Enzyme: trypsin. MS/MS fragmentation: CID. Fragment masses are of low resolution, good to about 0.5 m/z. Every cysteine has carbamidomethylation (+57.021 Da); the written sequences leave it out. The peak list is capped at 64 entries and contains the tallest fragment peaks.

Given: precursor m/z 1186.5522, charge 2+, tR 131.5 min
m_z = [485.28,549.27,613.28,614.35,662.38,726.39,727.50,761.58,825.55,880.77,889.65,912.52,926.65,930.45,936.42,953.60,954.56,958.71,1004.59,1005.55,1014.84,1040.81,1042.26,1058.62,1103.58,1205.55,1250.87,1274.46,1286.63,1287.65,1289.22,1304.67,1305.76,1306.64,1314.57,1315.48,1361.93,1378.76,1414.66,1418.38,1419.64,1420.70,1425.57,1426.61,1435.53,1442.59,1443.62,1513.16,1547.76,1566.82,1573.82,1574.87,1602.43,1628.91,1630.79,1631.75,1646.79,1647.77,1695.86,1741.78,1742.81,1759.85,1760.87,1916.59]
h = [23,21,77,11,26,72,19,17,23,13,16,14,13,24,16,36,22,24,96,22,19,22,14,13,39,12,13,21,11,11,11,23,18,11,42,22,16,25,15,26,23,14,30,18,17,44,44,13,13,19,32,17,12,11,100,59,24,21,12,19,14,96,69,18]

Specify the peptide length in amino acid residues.
20 residues long.

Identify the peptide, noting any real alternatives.
LDDIGVEGMQM[+15.9949]VDQVIQM[+15.9949]YR [very strong]

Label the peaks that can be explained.
y13 at 1630.79; y14 at 1759.85; y4 at 613.28; y5 at 726.39; y14+i at 1760.87; y13+i at 1631.75; y11 at 1442.59; y11+i at 1443.62; y10 at 1314.57; y7 at 953.60; y12 at 1573.82; b9 at 930.45; y16^2 at 958.71; b15 at 1646.79; y6 at 825.55; y3 at 485.28; b13 at 1419.64; b12 at 1304.67; y10+i at 1315.48; y7+i at 954.56; b15+i at 1647.77; y14-18 or b16-18 at 1741.78; y5+i at 727.50; b12+i at 1305.76; y12+i at 1574.87; y7-17 at 936.42; b13+i at 1420.70; b9-18 at 912.52; b14 at 1547.76; b10 at 1058.62; b11 at 1205.55; y4+i at 614.35; b12-17 at 1287.65; b12-18 at 1286.63

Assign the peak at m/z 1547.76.
It is b14 at m/z 1547.76: the first 14 residues (LDDIGVEGMQMVDQ), charge 1+.